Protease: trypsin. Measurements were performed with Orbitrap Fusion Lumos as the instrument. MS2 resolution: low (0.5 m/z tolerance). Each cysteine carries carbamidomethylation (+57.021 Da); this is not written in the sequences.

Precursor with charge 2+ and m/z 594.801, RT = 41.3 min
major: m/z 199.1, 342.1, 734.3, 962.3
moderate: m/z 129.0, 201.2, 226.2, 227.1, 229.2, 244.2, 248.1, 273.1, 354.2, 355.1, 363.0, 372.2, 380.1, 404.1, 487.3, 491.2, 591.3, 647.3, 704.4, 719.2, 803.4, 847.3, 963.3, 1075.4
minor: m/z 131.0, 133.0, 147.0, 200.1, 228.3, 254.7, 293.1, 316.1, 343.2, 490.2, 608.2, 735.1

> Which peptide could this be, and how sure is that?
LIDISCDQPK - 0.99

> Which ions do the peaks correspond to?
y1-H2O = 129.0; y1 = 147.0; a2 = 199.1; y2-H2O = 226.2; b2 = 227.1; y2 = 244.2; b3 = 342.1; y3-H2O = 354.2; y3-NH3 = 355.1; y3 = 372.2; y4 = 487.3; y5 = 647.3; y6 = 734.3; y6 13C = 735.1; y7 = 847.3; y8 = 962.3; y8 13C = 963.3; y9 = 1075.4

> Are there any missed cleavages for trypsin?
None were missed.